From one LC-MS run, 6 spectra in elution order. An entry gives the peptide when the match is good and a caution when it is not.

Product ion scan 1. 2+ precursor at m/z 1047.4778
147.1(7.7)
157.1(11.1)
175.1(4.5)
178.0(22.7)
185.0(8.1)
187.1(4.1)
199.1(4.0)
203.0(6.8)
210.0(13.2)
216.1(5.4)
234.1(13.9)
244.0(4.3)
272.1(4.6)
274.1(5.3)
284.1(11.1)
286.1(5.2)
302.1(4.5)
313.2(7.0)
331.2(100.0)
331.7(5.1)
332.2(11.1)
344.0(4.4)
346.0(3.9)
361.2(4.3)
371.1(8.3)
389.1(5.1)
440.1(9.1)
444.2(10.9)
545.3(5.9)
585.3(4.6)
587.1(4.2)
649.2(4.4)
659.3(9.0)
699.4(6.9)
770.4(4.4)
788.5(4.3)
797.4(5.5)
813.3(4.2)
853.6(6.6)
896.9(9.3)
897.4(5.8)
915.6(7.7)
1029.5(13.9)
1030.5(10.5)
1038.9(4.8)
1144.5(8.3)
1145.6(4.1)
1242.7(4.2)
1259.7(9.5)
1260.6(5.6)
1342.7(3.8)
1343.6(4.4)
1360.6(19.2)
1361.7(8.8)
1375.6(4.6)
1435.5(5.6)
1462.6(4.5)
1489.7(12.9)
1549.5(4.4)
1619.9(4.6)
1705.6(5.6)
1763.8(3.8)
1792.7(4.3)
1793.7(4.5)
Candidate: N[+0.9840]SVSSEETDDNKQNTLPSK
Estimated confidence: 98%
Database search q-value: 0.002
Annotated peaks:
147.1(7.7) (y1)
157.1(11.1) (unknown)
175.1(4.5) (a2)
178.0(22.7) (unknown)
185.0(8.1) (b2-H2O)
187.1(4.1) (unknown)
199.1(4.0) (unknown)
203.0(6.8) (b2)
210.0(13.2) (unknown)
216.1(5.4) (y2-H2O)
234.1(13.9) (y2)
244.0(4.3) (unknown)
272.1(4.6) (unknown)
274.1(5.3) (a3)
284.1(11.1) (b3-H2O)
286.1(5.2) (unknown)
302.1(4.5) (b3)
313.2(7.0) (y3-H2O)
331.2(100.0) (y3)
331.7(5.1) (unknown)
332.2(11.1) (unknown)
344.0(4.4) (unknown)
346.0(3.9) (unknown)
361.2(4.3) (a4)
371.1(8.3) (b4-H2O)
389.1(5.1) (b4)
440.1(9.1) (unknown)
444.2(10.9) (y4)
545.3(5.9) (y5)
585.3(4.6) (unknown)
587.1(4.2) (b6-H2O)
649.2(4.4) (unknown)
659.3(9.0) (y6)
699.4(6.9) (unknown)
770.4(4.4) (y7-NH3)
788.5(4.3) (unknown)
797.4(5.5) (unknown)
813.3(4.2) (unknown)
853.6(6.6) (y15 2+)
896.9(9.3) (y16 2+)
897.4(5.8) (unknown)
915.6(7.7) (y8)
1029.5(13.9) (y9)
1030.5(10.5) (y9 isotope)
1038.9(4.8) (unknown)
1144.5(8.3) (y10)
1145.6(4.1) (y10 isotope)
1242.7(4.2) (y11-NH3)
1259.7(9.5) (y11)
1260.6(5.6) (y11 isotope)
1342.7(3.8) (y12-H2O)
1343.6(4.4) (y12-NH3)
1360.6(19.2) (y12)
1361.7(8.8) (y12 isotope)
1375.6(4.6) (unknown)
1435.5(5.6) (b13)
1462.6(4.5) (unknown)
1489.7(12.9) (y13)
1549.5(4.4) (b14)
1619.9(4.6) (unknown)
1705.6(5.6) (y15)
1763.8(3.8) (b16)
1792.7(4.3) (y16)
1793.7(4.5) (y16 isotope)

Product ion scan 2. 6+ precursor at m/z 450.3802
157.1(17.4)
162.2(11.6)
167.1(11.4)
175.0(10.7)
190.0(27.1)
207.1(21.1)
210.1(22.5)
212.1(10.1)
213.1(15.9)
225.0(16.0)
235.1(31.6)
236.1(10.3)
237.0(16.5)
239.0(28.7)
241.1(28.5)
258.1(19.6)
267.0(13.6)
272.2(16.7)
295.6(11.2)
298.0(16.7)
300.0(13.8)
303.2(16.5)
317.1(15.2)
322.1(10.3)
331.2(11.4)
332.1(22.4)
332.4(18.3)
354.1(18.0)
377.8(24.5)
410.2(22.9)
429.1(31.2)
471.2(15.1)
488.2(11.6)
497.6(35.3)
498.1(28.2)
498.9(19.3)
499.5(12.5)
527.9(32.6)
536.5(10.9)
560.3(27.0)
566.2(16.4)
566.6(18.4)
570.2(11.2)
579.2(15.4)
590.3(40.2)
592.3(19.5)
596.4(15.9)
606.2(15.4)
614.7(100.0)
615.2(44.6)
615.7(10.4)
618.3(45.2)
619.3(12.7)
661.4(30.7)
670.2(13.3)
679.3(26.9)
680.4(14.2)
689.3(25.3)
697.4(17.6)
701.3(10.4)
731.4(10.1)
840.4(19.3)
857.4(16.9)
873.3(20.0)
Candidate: C[+57.0215]IC[+57.0215]RPGFAPSH[+57.0215]EPHHC[+57.0215]TPARPR
Estimated confidence: 35%
Close rivals: [+57.0215]-C[+57.0215]IC[+57.0215]RPGFAPSHEPHHC[+57.0215]TPARPR (confidence 25%)
The doubt is over which residue is modified.
Annotated peaks (best match):
157.1(17.4) (unknown)
162.2(11.6) (unknown)
167.1(11.4) (unknown)
175.0(10.7) (y1)
190.0(27.1) (unknown)
207.1(21.1) (unknown)
210.1(22.5) (unknown)
212.1(10.1) (unknown)
213.1(15.9) (unknown)
225.0(16.0) (unknown)
235.1(31.6) (unknown)
236.1(10.3) (unknown)
237.0(16.5) (unknown)
239.0(28.7) (unknown)
241.1(28.5) (unknown)
258.1(19.6) (unknown)
267.0(13.6) (unknown)
272.2(16.7) (y2)
295.6(11.2) (b4 2+)
298.0(16.7) (unknown)
300.0(13.8) (unknown)
303.2(16.5) (unknown)
317.1(15.2) (unknown)
322.1(10.3) (unknown)
331.2(11.4) (unknown)
332.1(22.4) (unknown)
332.4(18.3) (unknown)
354.1(18.0) (unknown)
377.8(24.5) (unknown)
410.2(22.9) (unknown)
429.1(31.2) (y7 2+)
471.2(15.1) (unknown)
488.2(11.6) (unknown)
497.6(35.3) (y8 2+)
498.1(28.2) (unknown)
498.9(19.3) (unknown)
499.5(12.5) (unknown)
527.9(32.6) (unknown)
536.5(10.9) (unknown)
560.3(27.0) (unknown)
566.2(16.4) (unknown)
566.6(18.4) (unknown)
570.2(11.2) (unknown)
579.2(15.4) (unknown)
590.3(40.2) (b4)
592.3(19.5) (unknown)
596.4(15.9) (y5)
606.2(15.4) (unknown)
614.7(100.0) (y10 2+ or b15 3+)
615.2(44.6) (unknown)
615.7(10.4) (unknown)
618.3(45.2) (unknown)
619.3(12.7) (unknown)
661.4(30.7) (unknown)
670.2(13.3) (unknown)
679.3(26.9) (unknown)
680.4(14.2) (unknown)
689.3(25.3) (unknown)
697.4(17.6) (y6)
701.3(10.4) (unknown)
731.4(10.1) (unknown)
840.4(19.3) (unknown)
857.4(16.9) (y7)
873.3(20.0) (b7-H2O)

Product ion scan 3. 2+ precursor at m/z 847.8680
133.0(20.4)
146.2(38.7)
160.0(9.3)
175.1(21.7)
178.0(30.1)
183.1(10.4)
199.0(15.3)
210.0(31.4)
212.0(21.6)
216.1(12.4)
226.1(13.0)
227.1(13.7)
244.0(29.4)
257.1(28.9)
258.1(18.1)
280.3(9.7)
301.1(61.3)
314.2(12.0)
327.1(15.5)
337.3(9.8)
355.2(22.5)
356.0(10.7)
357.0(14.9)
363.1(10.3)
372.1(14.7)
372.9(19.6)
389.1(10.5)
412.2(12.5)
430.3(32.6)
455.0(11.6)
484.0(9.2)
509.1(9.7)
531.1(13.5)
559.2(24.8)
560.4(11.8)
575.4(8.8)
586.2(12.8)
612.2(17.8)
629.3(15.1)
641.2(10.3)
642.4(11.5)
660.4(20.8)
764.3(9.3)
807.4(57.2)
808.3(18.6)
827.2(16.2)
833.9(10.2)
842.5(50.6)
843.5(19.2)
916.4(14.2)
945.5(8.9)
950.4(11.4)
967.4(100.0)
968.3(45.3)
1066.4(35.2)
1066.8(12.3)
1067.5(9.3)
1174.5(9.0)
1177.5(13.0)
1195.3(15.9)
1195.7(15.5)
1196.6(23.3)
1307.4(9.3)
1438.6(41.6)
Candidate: [+57.0215]-AQDQEVC[+57.0215]FTEEGPK
Estimated confidence: 55%
Annotated peaks:
133.0(20.4) (unknown)
146.2(38.7) (unknown)
160.0(9.3) (unknown)
175.1(21.7) (unknown)
178.0(30.1) (unknown)
183.1(10.4) (unknown)
199.0(15.3) (unknown)
210.0(31.4) (unknown)
212.0(21.6) (unknown)
216.1(12.4) (unknown)
226.1(13.0) (y2-H2O)
227.1(13.7) (y2-NH3)
244.0(29.4) (y2)
257.1(28.9) (b2)
258.1(18.1) (unknown)
280.3(9.7) (unknown)
301.1(61.3) (y3)
314.2(12.0) (unknown)
327.1(15.5) (unknown)
337.3(9.8) (unknown)
355.2(22.5) (b3-NH3)
356.0(10.7) (unknown)
357.0(14.9) (unknown)
363.1(10.3) (unknown)
372.1(14.7) (b3)
372.9(19.6) (unknown)
389.1(10.5) (unknown)
412.2(12.5) (y4-H2O)
430.3(32.6) (y4)
455.0(11.6) (unknown)
484.0(9.2) (unknown)
509.1(9.7) (unknown)
531.1(13.5) (unknown)
559.2(24.8) (y5)
560.4(11.8) (y5 isotope)
575.4(8.8) (unknown)
586.2(12.8) (unknown)
612.2(17.8) (b5-NH3)
629.3(15.1) (b5)
641.2(10.3) (unknown)
642.4(11.5) (y6-H2O)
660.4(20.8) (y6)
764.3(9.3) (unknown)
807.4(57.2) (y7)
808.3(18.6) (y7 isotope)
827.2(16.2) (unknown)
833.9(10.2) (unknown)
842.5(50.6) (unknown)
843.5(19.2) (unknown)
916.4(14.2) (unknown)
945.5(8.9) (unknown)
950.4(11.4) (y8-NH3)
967.4(100.0) (y8)
968.3(45.3) (y8 isotope)
1066.4(35.2) (y9)
1066.8(12.3) (unknown)
1067.5(9.3) (unknown)
1174.5(9.0) (unknown)
1177.5(13.0) (y10-H2O)
1195.3(15.9) (unknown)
1195.7(15.5) (unknown)
1196.6(23.3) (unknown)
1307.4(9.3) (unknown)
1438.6(41.6) (y12)

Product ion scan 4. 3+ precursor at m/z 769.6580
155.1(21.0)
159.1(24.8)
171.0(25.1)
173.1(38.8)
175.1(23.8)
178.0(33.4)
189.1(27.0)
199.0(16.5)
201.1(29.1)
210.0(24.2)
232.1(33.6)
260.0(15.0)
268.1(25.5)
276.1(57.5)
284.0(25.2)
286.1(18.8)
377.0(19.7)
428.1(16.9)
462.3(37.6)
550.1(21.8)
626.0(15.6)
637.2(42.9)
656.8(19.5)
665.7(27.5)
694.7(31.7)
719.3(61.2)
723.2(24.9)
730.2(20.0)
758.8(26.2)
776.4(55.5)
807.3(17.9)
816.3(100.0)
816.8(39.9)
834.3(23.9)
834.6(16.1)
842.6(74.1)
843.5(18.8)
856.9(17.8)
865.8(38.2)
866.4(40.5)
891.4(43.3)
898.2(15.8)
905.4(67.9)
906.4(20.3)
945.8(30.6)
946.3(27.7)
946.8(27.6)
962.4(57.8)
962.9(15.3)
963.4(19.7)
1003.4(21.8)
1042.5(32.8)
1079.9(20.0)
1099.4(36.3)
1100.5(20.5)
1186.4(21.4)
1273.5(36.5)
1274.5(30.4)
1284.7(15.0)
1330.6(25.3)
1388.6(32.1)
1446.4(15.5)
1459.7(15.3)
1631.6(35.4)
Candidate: LSTDC[+57.0215]VDADGSSHADGAE[+57.0215]WTR
Estimated confidence: 55%
Close rivals: LSTDC[+57.0215]VDADGSSHAD[+57.0215]GAEWTR (confidence 10%); LSTDC[+57.0215]VDADGSSH[+57.0215]ADGAEWTR (confidence 5%)
The doubt is over which residue is modified.
Annotated peaks (best match):
155.1(21.0) (unknown)
159.1(24.8) (Imm-W)
171.0(25.1) (unknown)
173.1(38.8) (a2)
175.1(23.8) (y1)
178.0(33.4) (unknown)
189.1(27.0) (unknown)
199.0(16.5) (unknown)
201.1(29.1) (b2)
210.0(24.2) (unknown)
232.1(33.6) (y3 2+)
260.0(15.0) (unknown)
268.1(25.5) (unknown)
276.1(57.5) (y2)
284.0(25.2) (unknown)
286.1(18.8) (unknown)
377.0(19.7) (unknown)
428.1(16.9) (unknown)
462.3(37.6) (y3)
550.1(21.8) (y9 2+)
626.0(15.6) (unknown)
637.2(42.9) (y11 2+)
656.8(19.5) (y12-H2O 2+)
665.7(27.5) (y12 2+)
694.7(31.7) (unknown)
719.3(61.2) (y5)
723.2(24.9) (y13 2+)
730.2(20.0) (unknown)
758.8(26.2) (y14 2+)
776.4(55.5) (y6)
807.3(17.9) (y15-H2O 2+)
816.3(100.0) (y15 2+)
816.8(39.9) (unknown)
834.3(23.9) (unknown)
834.6(16.1) (unknown)
842.6(74.1) (unknown)
843.5(18.8) (unknown)
856.9(17.8) (y16-H2O 2+)
865.8(38.2) (y16 2+)
866.4(40.5) (unknown)
891.4(43.3) (y7)
898.2(15.8) (unknown)
905.4(67.9) (unknown)
906.4(20.3) (unknown)
945.8(30.6) (y17 2+)
946.3(27.7) (unknown)
946.8(27.6) (unknown)
962.4(57.8) (y8)
962.9(15.3) (unknown)
963.4(19.7) (unknown)
1003.4(21.8) (y18 2+)
1042.5(32.8) (unknown)
1079.9(20.0) (unknown)
1099.4(36.3) (y9)
1100.5(20.5) (y9 isotope)
1186.4(21.4) (y10)
1273.5(36.5) (y11)
1274.5(30.4) (y11 isotope)
1284.7(15.0) (unknown)
1330.6(25.3) (y12)
1388.6(32.1) (unknown)
1446.4(15.5) (unknown)
1459.7(15.3) (unknown)
1631.6(35.4) (y15)

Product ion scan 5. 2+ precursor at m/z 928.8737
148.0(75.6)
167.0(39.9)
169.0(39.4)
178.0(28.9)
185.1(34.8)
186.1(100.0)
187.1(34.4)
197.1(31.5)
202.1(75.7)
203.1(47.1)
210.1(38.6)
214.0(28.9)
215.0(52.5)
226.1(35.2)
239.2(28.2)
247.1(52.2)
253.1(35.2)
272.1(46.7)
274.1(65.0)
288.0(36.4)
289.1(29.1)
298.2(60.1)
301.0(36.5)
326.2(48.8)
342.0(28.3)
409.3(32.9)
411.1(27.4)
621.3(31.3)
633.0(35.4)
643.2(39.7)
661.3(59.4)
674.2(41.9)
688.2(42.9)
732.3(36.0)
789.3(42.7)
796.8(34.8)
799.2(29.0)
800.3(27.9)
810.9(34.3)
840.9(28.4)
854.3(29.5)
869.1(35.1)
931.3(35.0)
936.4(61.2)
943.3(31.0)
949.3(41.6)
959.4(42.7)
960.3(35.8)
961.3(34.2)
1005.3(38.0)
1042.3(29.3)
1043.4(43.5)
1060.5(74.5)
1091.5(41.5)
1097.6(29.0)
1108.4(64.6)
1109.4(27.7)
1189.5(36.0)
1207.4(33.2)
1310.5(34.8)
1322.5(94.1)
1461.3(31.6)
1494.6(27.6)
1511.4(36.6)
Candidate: VDGDFQC[+57.0215]HTFDSSNVE
Estimated confidence: 98%
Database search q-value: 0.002
Annotated peaks:
148.0(75.6) (y1)
167.0(39.9) (unknown)
169.0(39.4) (unknown)
178.0(28.9) (unknown)
185.1(34.8) (unknown)
186.1(100.0) (unknown)
187.1(34.4) (unknown)
197.1(31.5) (b2-H2O)
202.1(75.7) (unknown)
203.1(47.1) (unknown)
210.1(38.6) (unknown)
214.0(28.9) (unknown)
215.0(52.5) (b2)
226.1(35.2) (unknown)
239.2(28.2) (unknown)
247.1(52.2) (y2)
253.1(35.2) (unknown)
272.1(46.7) (b3)
274.1(65.0) (unknown)
288.0(36.4) (unknown)
289.1(29.1) (unknown)
298.2(60.1) (unknown)
301.0(36.5) (unknown)
326.2(48.8) (unknown)
342.0(28.3) (unknown)
409.3(32.9) (unknown)
411.1(27.4) (unknown)
621.3(31.3) (unknown)
633.0(35.4) (unknown)
643.2(39.7) (unknown)
661.3(59.4) (unknown)
674.2(41.9) (unknown)
688.2(42.9) (unknown)
732.3(36.0) (unknown)
789.3(42.7) (unknown)
796.8(34.8) (unknown)
799.2(29.0) (unknown)
800.3(27.9) (unknown)
810.9(34.3) (unknown)
840.9(28.4) (unknown)
854.3(29.5) (unknown)
869.1(35.1) (unknown)
931.3(35.0) (unknown)
936.4(61.2) (unknown)
943.3(31.0) (unknown)
949.3(41.6) (unknown)
959.4(42.7) (b8)
960.3(35.8) (unknown)
961.3(34.2) (unknown)
1005.3(38.0) (unknown)
1042.3(29.3) (b9-H2O)
1043.4(43.5) (unknown)
1060.5(74.5) (b9)
1091.5(41.5) (unknown)
1097.6(29.0) (unknown)
1108.4(64.6) (unknown)
1109.4(27.7) (unknown)
1189.5(36.0) (b10-H2O)
1207.4(33.2) (b10)
1310.5(34.8) (unknown)
1322.5(94.1) (b11)
1461.3(31.6) (unknown)
1494.6(27.6) (unknown)
1511.4(36.6) (unknown)

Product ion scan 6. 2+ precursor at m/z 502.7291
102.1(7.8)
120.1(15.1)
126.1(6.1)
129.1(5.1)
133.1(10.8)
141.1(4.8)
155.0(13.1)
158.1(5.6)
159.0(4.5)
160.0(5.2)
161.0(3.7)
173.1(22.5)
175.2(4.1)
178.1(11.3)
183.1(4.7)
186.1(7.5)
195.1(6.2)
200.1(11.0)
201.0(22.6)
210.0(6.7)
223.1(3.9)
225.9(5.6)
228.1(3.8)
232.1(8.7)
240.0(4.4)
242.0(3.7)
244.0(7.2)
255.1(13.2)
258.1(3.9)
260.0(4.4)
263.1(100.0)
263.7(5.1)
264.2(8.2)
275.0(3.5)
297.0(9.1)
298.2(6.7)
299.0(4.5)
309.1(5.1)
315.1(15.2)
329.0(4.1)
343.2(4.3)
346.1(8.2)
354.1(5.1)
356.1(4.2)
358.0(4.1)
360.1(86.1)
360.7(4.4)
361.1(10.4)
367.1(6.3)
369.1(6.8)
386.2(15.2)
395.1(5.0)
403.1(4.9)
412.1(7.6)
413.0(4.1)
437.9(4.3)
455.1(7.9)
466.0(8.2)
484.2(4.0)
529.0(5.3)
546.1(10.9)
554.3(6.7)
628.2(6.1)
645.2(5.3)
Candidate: AENAC[+57.0215]VPPF
Estimated confidence: 99%
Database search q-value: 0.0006
Annotated peaks:
102.1(7.8) (unknown)
120.1(15.1) (Imm-F)
126.1(6.1) (unknown)
129.1(5.1) (unknown)
133.1(10.8) (unknown)
141.1(4.8) (unknown)
155.0(13.1) (unknown)
158.1(5.6) (unknown)
159.0(4.5) (unknown)
160.0(5.2) (unknown)
161.0(3.7) (unknown)
173.1(22.5) (a2)
175.2(4.1) (unknown)
178.1(11.3) (unknown)
183.1(4.7) (b2-H2O)
186.1(7.5) (unknown)
195.1(6.2) (unknown)
200.1(11.0) (unknown)
201.0(22.6) (b2)
210.0(6.7) (unknown)
223.1(3.9) (unknown)
225.9(5.6) (unknown)
228.1(3.8) (unknown)
232.1(8.7) (unknown)
240.0(4.4) (unknown)
242.0(3.7) (unknown)
244.0(7.2) (unknown)
255.1(13.2) (unknown)
258.1(3.9) (unknown)
260.0(4.4) (unknown)
263.1(100.0) (y2)
263.7(5.1) (unknown)
264.2(8.2) (unknown)
275.0(3.5) (unknown)
297.0(9.1) (b3-H2O)
298.2(6.7) (unknown)
299.0(4.5) (unknown)
309.1(5.1) (unknown)
315.1(15.2) (b3)
329.0(4.1) (unknown)
343.2(4.3) (unknown)
346.1(8.2) (unknown)
354.1(5.1) (unknown)
356.1(4.2) (unknown)
358.0(4.1) (unknown)
360.1(86.1) (y3)
360.7(4.4) (unknown)
361.1(10.4) (unknown)
367.1(6.3) (unknown)
369.1(6.8) (b4-NH3)
386.2(15.2) (b4)
395.1(5.0) (unknown)
403.1(4.9) (unknown)
412.1(7.6) (unknown)
413.0(4.1) (unknown)
437.9(4.3) (unknown)
455.1(7.9) (unknown)
466.0(8.2) (unknown)
484.2(4.0) (unknown)
529.0(5.3) (unknown)
546.1(10.9) (b5)
554.3(6.7) (unknown)
628.2(6.1) (b6-NH3)
645.2(5.3) (b6)

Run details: The proteins had been digested by trypsin. Fragmentation by HCD. The fragment scans are low resolution (about ±0.5 m/z).